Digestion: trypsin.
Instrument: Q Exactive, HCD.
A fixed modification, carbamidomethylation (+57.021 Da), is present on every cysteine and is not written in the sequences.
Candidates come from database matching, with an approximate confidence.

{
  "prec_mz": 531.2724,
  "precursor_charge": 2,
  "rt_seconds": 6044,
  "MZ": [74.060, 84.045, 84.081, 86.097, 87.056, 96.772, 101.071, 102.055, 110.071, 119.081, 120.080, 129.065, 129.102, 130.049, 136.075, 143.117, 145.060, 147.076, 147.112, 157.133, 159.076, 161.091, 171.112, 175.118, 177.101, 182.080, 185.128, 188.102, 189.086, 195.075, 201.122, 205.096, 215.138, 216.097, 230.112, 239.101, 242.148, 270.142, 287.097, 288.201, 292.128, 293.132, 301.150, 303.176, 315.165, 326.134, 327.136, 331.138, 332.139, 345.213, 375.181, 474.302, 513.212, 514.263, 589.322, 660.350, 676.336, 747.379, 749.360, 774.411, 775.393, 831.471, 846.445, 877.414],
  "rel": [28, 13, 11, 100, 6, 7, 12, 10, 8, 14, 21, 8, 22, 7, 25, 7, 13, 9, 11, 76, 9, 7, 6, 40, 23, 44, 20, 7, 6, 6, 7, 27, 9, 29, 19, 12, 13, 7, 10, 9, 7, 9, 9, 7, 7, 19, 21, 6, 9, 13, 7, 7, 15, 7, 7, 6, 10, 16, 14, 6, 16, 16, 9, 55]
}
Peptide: TNVALQEMR
Probability correct: 0.50
Alternatives: something else (0.50)
Observed mass: 1060.530 Da
Fragment matches: 175.118 is y1 +R, 676.336 is y5, 747.379 is y6 +A, 846.445 is y7 +V, 216.097 is b2 +TN, 315.165 is b3 +V, 74.060 is a1, 188.102 is a2, 84.045 is imm. E-H2O, 86.097 is imm. L/I, 87.056 is imm. N, 101.071 is imm. Q, 102.055 is imm. E